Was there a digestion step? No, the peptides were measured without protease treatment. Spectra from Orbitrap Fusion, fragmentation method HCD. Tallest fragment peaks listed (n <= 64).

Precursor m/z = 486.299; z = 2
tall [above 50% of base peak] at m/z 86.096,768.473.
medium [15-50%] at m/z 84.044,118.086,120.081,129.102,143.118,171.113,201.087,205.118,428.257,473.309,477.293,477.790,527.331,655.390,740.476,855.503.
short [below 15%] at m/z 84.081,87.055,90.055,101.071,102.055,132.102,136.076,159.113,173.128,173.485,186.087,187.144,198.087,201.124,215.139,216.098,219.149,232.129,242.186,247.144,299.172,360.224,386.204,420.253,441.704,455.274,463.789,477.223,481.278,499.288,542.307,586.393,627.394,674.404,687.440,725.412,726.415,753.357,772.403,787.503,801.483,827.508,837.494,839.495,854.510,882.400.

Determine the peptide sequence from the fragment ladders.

Charge 2+ and m/z 486.299 put the neutral mass of the precursor at 970.583 Da.

We read the y series from the C-terminus, starting from water plus a proton (19.018):
y1 118.086: +99.068 = V
y2 232.129: +114.043 = N
y3 360.224: +128.095 = K
y4 473.309: +113.085 = L/I
y5 586.393: +113.084 = L/I
y6 687.440: +101.047 = T
y7 801.483: +114.043 = N
MH+ exceeds the last y ion by 170.11, corresponding to a gap that could be A + V, or G + L/I

Stepping through the b ions from the N-terminus, beginning from a proton (1.007):
b2 171.113: +170.106 = a gap that could be A + V, or G + L/I
b4 386.204: +215.091 = a gap that could be N + T, or Q + S
b5 499.288: +113.084 = L/I
b? 854.510: +355.222 = a gap, left open
From the final b ion to the full peptide (MH+, water subtracted): 99.07 = V

Putting the steps together: [170.106 Da]NTLLKNV. This is not a full sequence. Read L as L or I.

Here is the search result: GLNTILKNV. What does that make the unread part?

170.106 Da is GL, whose residues add up to 170.106.
The whole peptide comes to 970.581 Da, against 970.583 measured.

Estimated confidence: very high
Ions assigned: imm. K-NH3 at 84.08, imm. L/I at 86.10, imm. N at 87.06, y1 at 118.09, a2 at 143.12, b2 at 171.11, y2 at 232.13, y3 at 360.22, b4 at 386.20, y4 at 473.31, parent-H2O^2+ at 477.29, parent-H2O^2+ 13C at 477.79, b5-H2O at 481.28, b5 at 499.29, y5 at 586.39, y6 at 687.44, y7 at 801.48, b8 at 854.51